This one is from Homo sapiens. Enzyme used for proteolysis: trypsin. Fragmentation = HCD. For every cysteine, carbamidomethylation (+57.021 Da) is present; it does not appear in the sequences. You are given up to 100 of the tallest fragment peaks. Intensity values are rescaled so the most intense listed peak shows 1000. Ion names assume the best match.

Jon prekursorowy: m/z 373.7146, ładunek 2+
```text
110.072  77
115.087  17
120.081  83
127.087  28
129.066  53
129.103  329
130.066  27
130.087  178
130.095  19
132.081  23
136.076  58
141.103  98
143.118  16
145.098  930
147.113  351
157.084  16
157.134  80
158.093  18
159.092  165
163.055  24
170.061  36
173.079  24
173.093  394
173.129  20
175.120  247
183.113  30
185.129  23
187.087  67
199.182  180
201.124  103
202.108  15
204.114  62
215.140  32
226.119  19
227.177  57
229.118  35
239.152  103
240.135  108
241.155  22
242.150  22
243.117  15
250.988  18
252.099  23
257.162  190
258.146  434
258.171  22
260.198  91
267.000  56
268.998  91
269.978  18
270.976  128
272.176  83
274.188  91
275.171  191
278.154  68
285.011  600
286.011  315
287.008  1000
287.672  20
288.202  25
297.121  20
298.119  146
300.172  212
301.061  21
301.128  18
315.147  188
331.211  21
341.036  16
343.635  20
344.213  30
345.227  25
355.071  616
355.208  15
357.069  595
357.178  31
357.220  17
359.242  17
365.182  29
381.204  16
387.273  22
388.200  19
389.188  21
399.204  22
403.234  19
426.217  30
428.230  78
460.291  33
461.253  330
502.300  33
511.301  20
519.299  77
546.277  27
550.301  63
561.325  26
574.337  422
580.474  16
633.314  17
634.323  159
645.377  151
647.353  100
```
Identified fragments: 147.113 y1, 275.171 y2, 461.253 y3, 574.337 y4, 287.672 y4^2+, 645.377 y5, 173.093 b2, 129.103 y1-H2O, 130.087 y1-NH3, 257.162 y2-H2O, 258.146 y2-NH3, 145.098 a2, 428.230 internal LWQ, 159.092 immonium W
First choice: TALWQK, probability 98%
Elemental formula: C35H55N9O9 | Mass error: +3.2 ppm | Intensity explained: 36% | Measured neutral mass: 745.415 Da